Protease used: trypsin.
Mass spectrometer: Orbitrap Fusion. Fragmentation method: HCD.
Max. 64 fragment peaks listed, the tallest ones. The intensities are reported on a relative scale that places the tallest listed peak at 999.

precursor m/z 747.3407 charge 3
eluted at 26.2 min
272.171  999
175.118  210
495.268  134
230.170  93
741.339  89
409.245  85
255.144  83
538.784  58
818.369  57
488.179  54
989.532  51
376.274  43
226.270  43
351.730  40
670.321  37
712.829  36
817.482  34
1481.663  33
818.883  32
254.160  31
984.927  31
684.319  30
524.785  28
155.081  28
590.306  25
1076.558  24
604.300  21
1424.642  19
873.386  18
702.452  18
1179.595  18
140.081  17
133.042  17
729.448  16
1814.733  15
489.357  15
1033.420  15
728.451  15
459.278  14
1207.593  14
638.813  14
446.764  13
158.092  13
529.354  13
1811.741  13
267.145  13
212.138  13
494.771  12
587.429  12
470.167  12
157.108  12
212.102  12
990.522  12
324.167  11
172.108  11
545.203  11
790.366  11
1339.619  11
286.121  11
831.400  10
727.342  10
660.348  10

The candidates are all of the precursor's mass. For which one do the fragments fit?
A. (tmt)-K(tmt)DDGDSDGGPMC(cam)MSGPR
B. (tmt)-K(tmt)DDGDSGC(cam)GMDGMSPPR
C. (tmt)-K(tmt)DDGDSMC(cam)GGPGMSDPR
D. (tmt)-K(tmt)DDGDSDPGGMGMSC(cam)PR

Best fit: C
The b and y ion matches total 12 for A, 14 for B, 22 for C and 12 for D.

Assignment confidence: firm, 99%
Fragment ions: 175.118 y1 | 272.171 y2 | 873.386 y9 | 1033.420 y10 | 587.429 b1 | 702.452 b2 | 351.730 b2(2+) | 817.482 b3 | 409.245 b3(2+) | 989.532 b5 | 495.268 b5(2+) | 1076.558 b6 | 538.784 b6(2+) | 1207.593 b7 | 604.300 b7(2+) | 684.319 b8(2+) | 1424.642 b9 | 712.829 b9(2+) | 1481.663 b10 | 741.339 b10(2+) | 818.369 b12(2+) | 984.927 b15(2+) | 157.108 y1-18 | 158.092 y1-17 | 254.160 y2-18 | 255.144 y2-17 | 155.081 int. GP | 212.102 int. GGP | 286.121 int. PGM | 488.179 int. PGMSD | 133.042 C(cam) immonium | 230.170 intact tag